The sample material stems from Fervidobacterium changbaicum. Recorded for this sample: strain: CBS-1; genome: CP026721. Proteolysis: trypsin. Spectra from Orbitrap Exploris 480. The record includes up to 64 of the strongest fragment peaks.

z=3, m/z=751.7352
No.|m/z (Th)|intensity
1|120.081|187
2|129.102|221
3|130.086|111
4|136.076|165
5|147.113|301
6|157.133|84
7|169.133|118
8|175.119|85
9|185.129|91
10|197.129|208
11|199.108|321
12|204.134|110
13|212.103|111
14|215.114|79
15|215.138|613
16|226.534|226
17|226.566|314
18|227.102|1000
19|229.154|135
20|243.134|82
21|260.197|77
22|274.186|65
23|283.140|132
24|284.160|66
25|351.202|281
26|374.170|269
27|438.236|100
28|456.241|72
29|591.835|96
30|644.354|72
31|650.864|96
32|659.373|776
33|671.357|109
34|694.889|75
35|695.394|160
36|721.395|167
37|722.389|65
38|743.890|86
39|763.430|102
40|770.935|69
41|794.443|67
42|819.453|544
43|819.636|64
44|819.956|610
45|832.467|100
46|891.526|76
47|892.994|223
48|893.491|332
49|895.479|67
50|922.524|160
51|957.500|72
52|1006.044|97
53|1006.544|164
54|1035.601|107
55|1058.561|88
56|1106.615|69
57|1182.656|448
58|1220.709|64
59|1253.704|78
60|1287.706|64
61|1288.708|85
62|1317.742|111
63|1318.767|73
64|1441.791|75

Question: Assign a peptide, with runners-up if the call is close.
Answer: EIPEFPVSTAPGHKGELIFGK (confidence 99%)

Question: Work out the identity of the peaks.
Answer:
120.081	imm(F)
129.102	y1-H2O
130.086	y1-NH3
147.113	y1
204.134	y2
215.138	a2
243.134	b2
284.160	PVS internal
351.202	y3
374.170	PEF internal
456.241	PVSTA internal
591.835	y11++
721.395	y14++
763.430	y7
770.935	y15++
819.453	y16++
819.956	y16++ 13C
891.526	y8
892.994	y17++
893.491	y17++ 13C
957.500	y18++
1006.044	y19++
1006.544	y19++ 13C
1182.656	y11
1253.704	y12
1441.791	y14